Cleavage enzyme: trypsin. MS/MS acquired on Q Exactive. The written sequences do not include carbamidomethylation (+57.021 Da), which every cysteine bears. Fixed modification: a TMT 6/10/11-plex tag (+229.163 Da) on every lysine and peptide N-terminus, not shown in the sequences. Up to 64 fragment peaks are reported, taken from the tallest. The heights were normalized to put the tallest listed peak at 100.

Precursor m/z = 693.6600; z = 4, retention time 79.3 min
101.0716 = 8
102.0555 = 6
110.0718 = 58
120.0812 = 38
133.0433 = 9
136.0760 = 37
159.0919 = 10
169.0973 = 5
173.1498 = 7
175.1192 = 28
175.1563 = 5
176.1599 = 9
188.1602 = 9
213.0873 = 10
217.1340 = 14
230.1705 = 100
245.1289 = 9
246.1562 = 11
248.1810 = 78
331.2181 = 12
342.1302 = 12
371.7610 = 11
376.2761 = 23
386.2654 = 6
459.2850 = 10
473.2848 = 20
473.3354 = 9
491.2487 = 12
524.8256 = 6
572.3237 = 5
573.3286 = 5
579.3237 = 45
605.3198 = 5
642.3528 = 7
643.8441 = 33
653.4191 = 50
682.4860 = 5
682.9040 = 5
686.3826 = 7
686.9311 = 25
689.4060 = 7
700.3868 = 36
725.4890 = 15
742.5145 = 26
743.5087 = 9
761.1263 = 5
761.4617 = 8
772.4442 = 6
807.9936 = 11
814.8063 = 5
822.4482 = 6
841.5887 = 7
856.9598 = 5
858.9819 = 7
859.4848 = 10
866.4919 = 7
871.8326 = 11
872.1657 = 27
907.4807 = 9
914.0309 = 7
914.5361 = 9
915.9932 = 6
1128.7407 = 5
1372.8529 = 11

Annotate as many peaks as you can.
102.0555 → imm. E
120.0812 → imm. F
133.0433 → imm. C(cam)
175.1192 → y1
213.0873 → int(PD)
217.1340 → int(PF-CO)
230.1705 → cleaved tag
245.1289 → int(PF)
331.2181 → b1
342.1302 → int(PDE)
371.7610 → y4²⁺
473.2848 → b4²⁺
491.2487 → b2
579.3237 → b6²⁺
643.8441 → b7²⁺
686.9311 → y10²⁺
689.4060 → precursor-NH3⁴⁺
700.3868 → b8²⁺
725.4890 → y4-NH3
742.5145 → y4
761.1263 → y16³⁺
761.4617 → y16³⁺ 13C
807.9936 → y12²⁺
822.4482 → b10²⁺
841.5887 → y5
856.9598 → b11-H2O²⁺
907.4807 → b12-H2O²⁺
914.0309 → y14²⁺
914.5361 → y14²⁺ 13C
1128.7407 → y8
1372.8529 → y10

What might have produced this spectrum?
* TCPKPDELPFSTVVPLKR, 99%

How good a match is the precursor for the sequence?
By calculation the m/z is 693.6579, which means an error of +3.1 ppm.

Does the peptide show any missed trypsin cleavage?
No cut occurred after K17, so the count is 1.

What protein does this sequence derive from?
Beta-2-glycoprotein 1 (APOH, P17690), residues 22 to 39.

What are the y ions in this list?
y1, y4, y5, y8, y10, y12, y14 and y16.